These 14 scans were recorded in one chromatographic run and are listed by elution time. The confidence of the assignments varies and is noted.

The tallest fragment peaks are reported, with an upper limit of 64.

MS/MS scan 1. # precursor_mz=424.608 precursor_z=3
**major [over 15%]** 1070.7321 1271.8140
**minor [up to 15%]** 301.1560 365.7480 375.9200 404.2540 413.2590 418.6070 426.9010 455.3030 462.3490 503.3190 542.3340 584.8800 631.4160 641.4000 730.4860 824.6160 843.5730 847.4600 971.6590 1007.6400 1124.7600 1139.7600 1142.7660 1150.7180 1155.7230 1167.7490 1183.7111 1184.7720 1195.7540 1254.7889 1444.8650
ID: SNVKIVKVKKE, 60%; else NSVKIVKVKKE, 35%
Fragment assignments (top candidate):
301.1560,b3
365.7480,y6(2+)
404.2540,y3
418.6070,p-18(3+)
455.3030,int. NVKI
503.3190,y4
542.3340,b5
631.4160,y5
641.4000,b6
730.4860,y6
843.5730,y7
971.6590,y8
1070.7321,y9
1124.7600,b10
1167.7490,y10-17
1184.7720,y10
1271.8140,p

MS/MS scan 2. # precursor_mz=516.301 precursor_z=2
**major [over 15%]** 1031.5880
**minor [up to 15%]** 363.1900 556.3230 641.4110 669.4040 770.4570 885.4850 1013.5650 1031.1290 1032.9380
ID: RLAGSALTDK, 90%
Molecular formula: C43H78N14O15
Order not shown by the fragments: R1-A6
Fragment assignments:
363.1900,y3
556.3230,b6
641.4110,a7
669.4040,b7
770.4570,b8
885.4850,b9
1031.5880,p

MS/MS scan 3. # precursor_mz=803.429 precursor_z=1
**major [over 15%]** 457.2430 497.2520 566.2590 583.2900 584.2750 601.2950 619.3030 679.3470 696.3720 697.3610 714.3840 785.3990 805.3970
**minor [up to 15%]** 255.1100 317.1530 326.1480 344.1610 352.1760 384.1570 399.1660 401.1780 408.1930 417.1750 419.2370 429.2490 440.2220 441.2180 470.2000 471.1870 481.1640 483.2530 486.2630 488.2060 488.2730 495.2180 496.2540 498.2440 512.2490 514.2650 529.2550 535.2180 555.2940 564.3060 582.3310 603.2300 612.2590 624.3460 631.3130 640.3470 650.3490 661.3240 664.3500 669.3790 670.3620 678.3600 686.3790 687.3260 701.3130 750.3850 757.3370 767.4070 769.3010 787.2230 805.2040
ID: IASNAGSIA, 95%
Molecular formula: C33H58N10O13
Order not shown by the fragments: I1-A2, S3-A5
Fragment assignments:
344.1610,int. ASNA
429.2490,a5
440.2220,b5-17
441.2180,b5-17 M+1
457.2430,b5
486.2630,a6
496.2540,b6-18
514.2650,b6
583.2900,b7-18
584.2750,b7-17
601.2950,b7
619.3030,y7
686.3790,a8
696.3720,b8-18
697.3610,b8-17
714.3840,b8

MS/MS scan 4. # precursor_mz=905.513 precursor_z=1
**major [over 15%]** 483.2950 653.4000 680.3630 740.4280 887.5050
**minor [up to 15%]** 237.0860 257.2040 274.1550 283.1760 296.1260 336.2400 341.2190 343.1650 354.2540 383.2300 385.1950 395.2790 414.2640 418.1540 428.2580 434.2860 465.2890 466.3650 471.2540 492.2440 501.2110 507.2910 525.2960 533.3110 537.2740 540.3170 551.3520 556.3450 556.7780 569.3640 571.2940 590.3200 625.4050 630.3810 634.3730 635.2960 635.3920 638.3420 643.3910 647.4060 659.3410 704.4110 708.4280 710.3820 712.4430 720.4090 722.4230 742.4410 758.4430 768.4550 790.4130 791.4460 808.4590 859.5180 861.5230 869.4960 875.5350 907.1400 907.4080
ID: PKKEGLSF, 98%
Molecular formula: C42H68N10O12
Order not shown by the fragments: none
Fragment assignments:
354.2540,b3
428.2580,int. KEGL
465.2890,b4-18
483.2950,b4
540.3170,b5
625.4050,a6
635.3920,b6-18
653.4000,b6
680.3630,y6
712.4430,a7
722.4230,b7-18
740.4280,b7
808.4590,y7
887.5050,p-18

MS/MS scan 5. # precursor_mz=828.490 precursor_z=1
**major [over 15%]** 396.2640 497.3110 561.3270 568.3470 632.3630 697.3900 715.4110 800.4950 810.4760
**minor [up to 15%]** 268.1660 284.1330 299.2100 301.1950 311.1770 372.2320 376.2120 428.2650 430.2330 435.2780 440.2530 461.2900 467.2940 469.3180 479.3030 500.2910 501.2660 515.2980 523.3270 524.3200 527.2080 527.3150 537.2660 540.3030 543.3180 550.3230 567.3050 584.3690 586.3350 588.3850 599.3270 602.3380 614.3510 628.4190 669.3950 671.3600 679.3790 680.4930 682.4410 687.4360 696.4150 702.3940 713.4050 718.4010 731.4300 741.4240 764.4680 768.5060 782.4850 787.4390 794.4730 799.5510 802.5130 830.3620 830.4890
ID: PVAKTAEL, 98%
Molecular formula: C37H65N9O12
Order not shown by the fragments: none
Fragment assignments:
268.1660,b3
299.2100,int. VAK
396.2640,b4
430.2330,int. KTAE
469.3180,a5
479.3030,b5-18
497.3110,b5
543.3180,y5-18
561.3270,y5
568.3470,b6
614.3510,y6-18
632.3630,y6
669.3950,a7
679.3790,b7-18
697.3900,b7
731.4300,y7
810.4760,p-18

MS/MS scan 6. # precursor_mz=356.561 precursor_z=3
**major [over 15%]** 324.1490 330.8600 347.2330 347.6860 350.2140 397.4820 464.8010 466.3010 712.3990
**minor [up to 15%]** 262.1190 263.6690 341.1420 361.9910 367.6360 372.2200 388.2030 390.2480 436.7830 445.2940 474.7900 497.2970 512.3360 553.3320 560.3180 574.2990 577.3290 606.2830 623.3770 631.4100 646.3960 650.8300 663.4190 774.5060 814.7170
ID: unassigned

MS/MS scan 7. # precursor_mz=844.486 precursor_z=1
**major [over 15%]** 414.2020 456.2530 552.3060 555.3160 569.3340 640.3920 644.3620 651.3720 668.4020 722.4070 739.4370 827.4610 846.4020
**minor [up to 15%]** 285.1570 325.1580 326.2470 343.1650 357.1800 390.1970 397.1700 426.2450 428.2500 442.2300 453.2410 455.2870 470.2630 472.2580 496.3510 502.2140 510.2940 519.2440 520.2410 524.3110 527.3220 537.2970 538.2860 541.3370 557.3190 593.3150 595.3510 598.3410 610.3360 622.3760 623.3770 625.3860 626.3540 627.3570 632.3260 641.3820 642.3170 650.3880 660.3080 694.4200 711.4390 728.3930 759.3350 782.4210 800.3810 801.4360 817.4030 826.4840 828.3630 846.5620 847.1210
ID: VLIENVAS, 95%
Molecular formula: C37H65N9O13
Order not shown by the fragments: V1-L2
Fragment assignments:
285.1570,int. NVA
325.1580,int. ENV-18
326.2470,b3
343.1650,int. ENV
357.1800,int. IEN
390.1970,y4
414.2020,int. ENVA
455.2870,b4
456.2530,int. IENV
470.2630,int. LIEN
502.2140,y5-17
519.2440,y5
520.2410,y5 M+1
541.3370,a5
552.3060,b5-17
569.3340,b5
632.3260,y6
650.3880,b6-18
651.3720,b6-17
668.4020,b6
711.4390,a7
722.4070,b7-17
728.3930,y7-17
739.4370,b7
826.4840,p-18
827.4610,p-17

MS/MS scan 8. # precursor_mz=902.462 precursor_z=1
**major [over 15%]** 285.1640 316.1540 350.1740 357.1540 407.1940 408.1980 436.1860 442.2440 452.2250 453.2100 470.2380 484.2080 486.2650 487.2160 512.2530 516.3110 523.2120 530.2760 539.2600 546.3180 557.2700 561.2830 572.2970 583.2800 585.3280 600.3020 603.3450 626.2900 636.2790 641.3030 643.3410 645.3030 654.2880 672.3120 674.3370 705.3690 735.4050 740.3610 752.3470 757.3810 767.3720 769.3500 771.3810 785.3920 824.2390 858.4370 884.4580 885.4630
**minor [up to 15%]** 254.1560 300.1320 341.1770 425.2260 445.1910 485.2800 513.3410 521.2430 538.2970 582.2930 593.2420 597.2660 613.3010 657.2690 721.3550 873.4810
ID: GQNGISDLV, 98%
Molecular formula: C37H63N11O15
Order not shown by the fragments: G1-N3
Fragment assignments:
300.1320,b3
316.1540,int. ISD
357.1540,b4
442.2440,a5
452.2250,b5-18
453.2100,b5-17
470.2380,b5
539.2600,b6-18
546.3180,y5
557.2700,b6
585.3280,y6-18
603.3450,y6
654.2880,b7-18
672.3120,b7
757.3810,a8
767.3720,b8-18
785.3920,b8
884.4580,p-18

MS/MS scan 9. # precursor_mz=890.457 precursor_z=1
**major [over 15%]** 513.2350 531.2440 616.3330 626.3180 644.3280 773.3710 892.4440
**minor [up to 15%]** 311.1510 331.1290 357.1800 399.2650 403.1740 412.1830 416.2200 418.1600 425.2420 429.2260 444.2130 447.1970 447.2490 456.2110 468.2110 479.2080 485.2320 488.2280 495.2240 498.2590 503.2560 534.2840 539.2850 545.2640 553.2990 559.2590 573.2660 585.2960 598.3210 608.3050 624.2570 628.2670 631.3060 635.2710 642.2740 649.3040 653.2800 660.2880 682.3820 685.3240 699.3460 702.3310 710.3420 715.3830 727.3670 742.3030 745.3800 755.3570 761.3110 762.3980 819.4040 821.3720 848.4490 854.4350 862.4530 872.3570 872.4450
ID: AGIDSSLEV, 98%
Molecular formula: C37H63N9O16
Order not shown by the fragments: none
Fragment assignments:
357.1800,b4
416.2200,a5
444.2130,b5
447.2490,y4
503.2560,a6
513.2350,b6-18
531.2440,b6
534.2840,y5
616.3330,a7
626.3180,b7-18
631.3060,y6-18
644.3280,b7
649.3040,y6
745.3800,a8
755.3570,b8-18
762.3980,y7
773.3710,b8
819.4040,y8
872.4450,p-18

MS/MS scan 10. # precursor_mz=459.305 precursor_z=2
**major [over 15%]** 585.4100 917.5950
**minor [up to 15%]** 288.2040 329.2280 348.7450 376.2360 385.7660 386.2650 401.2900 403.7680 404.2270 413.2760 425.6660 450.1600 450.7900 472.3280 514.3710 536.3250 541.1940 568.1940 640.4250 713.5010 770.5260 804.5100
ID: FGKAILRI, 99%
Molecular formula: C44H76N12O9
Order not shown by the fragments: R7-I8
Fragment assignments:
288.2040,y2
348.7450,y6-17(2+)
376.2360,a4
385.7660,y7(2+)
401.2900,y3
404.2270,b4
450.7900,p-17(2+)
514.3710,y4
585.4100,y5
713.5010,y6
770.5260,y7
917.5950,p

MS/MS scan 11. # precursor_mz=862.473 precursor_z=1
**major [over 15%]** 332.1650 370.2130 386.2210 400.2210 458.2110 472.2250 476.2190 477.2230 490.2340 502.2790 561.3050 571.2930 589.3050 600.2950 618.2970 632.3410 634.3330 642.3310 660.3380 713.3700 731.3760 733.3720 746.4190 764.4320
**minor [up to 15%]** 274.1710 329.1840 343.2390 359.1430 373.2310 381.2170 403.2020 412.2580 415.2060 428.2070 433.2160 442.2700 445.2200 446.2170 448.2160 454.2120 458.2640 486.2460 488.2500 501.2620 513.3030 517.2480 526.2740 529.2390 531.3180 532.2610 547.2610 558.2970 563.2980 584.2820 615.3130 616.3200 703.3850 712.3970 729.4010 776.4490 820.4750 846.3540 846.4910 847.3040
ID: SMITGVAAL, 98%
Molecular formula: C37H67N9O12S
Order not shown by the fragments: S1-I3
Fragment assignments:
274.1710,y3
329.1840,int. TGVA
332.1650,b3
403.2020,int. MITG
415.2060,b4-18
433.2160,b4
472.2250,b5-18
490.2340,b5
513.3030,y6-18
531.3180,y6
561.3050,a6
571.2930,b6-18
589.3050,b6
632.3410,a7
642.3310,b7-18
660.3380,b7
703.3850,a8
713.3700,b8-18
731.3760,b8

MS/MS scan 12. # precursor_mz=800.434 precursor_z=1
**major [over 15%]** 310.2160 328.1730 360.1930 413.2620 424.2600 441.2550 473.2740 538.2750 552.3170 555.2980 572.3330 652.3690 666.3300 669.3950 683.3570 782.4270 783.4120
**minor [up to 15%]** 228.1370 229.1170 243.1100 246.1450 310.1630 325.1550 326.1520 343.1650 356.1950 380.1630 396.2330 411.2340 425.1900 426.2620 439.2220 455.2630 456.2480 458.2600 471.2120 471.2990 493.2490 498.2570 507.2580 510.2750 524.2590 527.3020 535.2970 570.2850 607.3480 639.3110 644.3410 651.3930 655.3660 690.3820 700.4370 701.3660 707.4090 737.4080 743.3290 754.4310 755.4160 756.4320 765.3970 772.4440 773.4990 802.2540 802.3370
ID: MPVLNQV, 90%
Molecular formula: C35H61N9O10S
Order not shown by the fragments: P2-V3
Fragment assignments:
228.1370,y2-18
243.1100,int. NQ
246.1450,y2
310.2160,int. PVL
328.1730,b3
356.1950,int. LNQ
360.1930,y3
413.2620,a4
424.2600,int. PVLN
441.2550,b4
455.2630,y4-18
456.2480,y4-17
473.2740,y4
527.3020,a5
538.2750,b5-17
552.3170,int. PVLNQ
555.2980,b5
652.3690,y6-17
655.3660,a6
666.3300,b6-17
669.3950,y6
683.3570,b6
782.4270,p-18
783.4120,p-17

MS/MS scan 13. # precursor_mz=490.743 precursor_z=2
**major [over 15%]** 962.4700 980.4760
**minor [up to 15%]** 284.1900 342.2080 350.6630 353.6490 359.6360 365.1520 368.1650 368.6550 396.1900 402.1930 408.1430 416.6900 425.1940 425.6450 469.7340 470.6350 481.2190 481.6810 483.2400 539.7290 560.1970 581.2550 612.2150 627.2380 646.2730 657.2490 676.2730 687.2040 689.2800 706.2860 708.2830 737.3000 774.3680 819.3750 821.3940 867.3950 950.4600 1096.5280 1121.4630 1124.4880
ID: unidentified

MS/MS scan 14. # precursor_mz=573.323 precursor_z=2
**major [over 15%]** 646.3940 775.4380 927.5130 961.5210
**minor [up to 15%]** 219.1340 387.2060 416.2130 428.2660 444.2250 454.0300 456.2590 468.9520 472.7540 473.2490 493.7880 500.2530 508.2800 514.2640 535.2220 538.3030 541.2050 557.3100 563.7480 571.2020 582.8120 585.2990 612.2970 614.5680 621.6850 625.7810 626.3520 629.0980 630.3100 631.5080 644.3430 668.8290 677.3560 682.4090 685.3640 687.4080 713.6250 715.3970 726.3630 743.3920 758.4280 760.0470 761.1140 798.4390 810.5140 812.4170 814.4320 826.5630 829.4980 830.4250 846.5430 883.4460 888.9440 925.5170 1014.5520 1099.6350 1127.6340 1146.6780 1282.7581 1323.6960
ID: ALWEKWLSL, 95%
Molecular formula: C57H84N12O13
Order not shown by the fragments: A1-L2, K5-W6
Fragment assignments:
219.1340,y2
387.2060,int. WLS
428.2660,int. KWL
444.2250,int. WEK
472.7540,y7-17(2+)
500.2530,b4
557.3100,int. LWEK
630.3100,int. WEKW
646.3940,y5
775.4380,y6
814.4320,b6
927.5130,b7
961.5210,y7
1014.5520,b8

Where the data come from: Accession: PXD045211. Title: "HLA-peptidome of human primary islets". The biological material was derived from Homo sapiens. Conditions of this sample: material: pancreatic islets; clinical group: non-diabetic donor; treatment: none (untreated); extract: HLA class I-bound peptides (W6/32 immunoprecipitation). No protease was added before measurement. Mass spectrometer used: timsTOF SCP.